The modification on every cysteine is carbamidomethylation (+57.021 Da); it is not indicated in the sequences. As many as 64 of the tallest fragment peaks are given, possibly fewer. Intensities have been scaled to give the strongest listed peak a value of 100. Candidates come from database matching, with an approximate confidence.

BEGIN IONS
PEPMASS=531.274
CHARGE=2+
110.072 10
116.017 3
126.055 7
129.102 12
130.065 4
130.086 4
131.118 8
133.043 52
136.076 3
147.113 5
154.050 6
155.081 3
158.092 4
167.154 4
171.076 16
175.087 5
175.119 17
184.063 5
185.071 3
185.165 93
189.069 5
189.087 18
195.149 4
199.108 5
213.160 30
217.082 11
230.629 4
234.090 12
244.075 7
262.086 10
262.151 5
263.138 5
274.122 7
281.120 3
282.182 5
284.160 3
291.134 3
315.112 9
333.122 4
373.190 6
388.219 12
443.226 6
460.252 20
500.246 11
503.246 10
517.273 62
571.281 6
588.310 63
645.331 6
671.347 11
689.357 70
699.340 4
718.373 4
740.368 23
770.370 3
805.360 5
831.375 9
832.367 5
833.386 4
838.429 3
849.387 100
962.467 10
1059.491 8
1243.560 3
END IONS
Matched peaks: {"175.119": "y1", "262.151": "y2", "460.252": "y4", "517.273": "y5", "588.310": "y6", "689.357": "y7", "849.387": "y8", "962.467": "y9", "213.160": "b2", "373.190": "b3", "158.092": "y1-NH3", "443.226": "y4-NH3", "500.246": "y5-NH3", "571.281": "y6-NH3", "671.347": "y7-H2O", "831.375": "y8-H2O", "832.367": "y8-NH3", "195.149": "b2-H2O", "185.165": "a2", "155.081": "int. GP", "171.076": "int. TS-H2O", "189.087": "int. TS", "199.108": "int. PT", "234.090": "int. CT-CO", "244.075": "int. CT-H2O", "262.086": "int. CT", "274.122": "int. LC", "315.112": "int. CTA-H2O", "333.122": "int. CTA", "133.043": "immonium C(cam)"}
Potential peptides:
#1 VLCTAGPTSR (0.99)
Modifications: only the fixed ones; Intensity explained: 77%; Backbone bonds with an ion: 8 of 9; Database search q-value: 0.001

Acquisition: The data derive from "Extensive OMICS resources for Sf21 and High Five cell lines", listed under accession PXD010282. Species in the dataset: Spodoptera frugiperda and Trichoplusia ni. Recorded for this sample: strain: Sf21; material: cells; extract: tryptic peptides, high pH reversed-phase prefractionated; method: MaxQuant Andromeda peak list, HCD FTMS. The peptides come from proteins digested with trypsin. Fragments with a clear isotope pattern were recalculated as singly charged ions.